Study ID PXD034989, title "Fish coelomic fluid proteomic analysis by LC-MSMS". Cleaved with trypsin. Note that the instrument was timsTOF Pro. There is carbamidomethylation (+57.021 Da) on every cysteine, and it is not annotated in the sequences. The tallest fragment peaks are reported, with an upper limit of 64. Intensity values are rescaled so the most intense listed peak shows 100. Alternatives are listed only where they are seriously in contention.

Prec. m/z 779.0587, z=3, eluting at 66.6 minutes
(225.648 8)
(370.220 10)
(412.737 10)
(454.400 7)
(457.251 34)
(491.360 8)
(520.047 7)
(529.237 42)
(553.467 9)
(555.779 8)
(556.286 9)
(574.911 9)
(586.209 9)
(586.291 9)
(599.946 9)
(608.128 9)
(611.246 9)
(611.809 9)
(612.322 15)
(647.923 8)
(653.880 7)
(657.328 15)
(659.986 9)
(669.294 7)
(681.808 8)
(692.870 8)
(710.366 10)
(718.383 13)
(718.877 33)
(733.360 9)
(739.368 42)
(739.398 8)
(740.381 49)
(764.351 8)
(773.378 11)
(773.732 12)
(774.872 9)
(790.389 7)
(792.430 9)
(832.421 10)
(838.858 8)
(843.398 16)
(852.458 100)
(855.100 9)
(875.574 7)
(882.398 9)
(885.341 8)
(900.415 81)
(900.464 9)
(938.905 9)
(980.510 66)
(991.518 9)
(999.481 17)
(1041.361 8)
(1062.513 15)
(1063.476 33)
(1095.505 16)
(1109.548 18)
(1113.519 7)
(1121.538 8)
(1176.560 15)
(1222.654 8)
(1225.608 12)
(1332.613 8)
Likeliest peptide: RADADPLIQELNVGDAAEPQGR
Certainty: 0.99
Modifications: none
Molecular formula: C97H159N31O36
Calculated monoisotopic mass: 2334.1564 Da
Matched intensity: 52%
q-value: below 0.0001
Residues whose order the peaks leave open: R1-D5, P6-L7, D15-A16, P19-R22
Peaks accounted for: y4 (457.251), b5 (529.237), y5 (586.291), y6 (657.328), y7-H2O (710.366), b13++ (718.383), y14-H2O++ (733.360), b7 (739.368), precursor-NH3+++ (773.378), y15-NH3++ (790.389), y8 (843.398), b8 (852.458), y9-H2O (882.398), y9 (900.415), b9 (980.510), y10 (999.481), y11-H2O (1095.505), b10 (1109.548), y11 (1113.519), b11 (1222.654)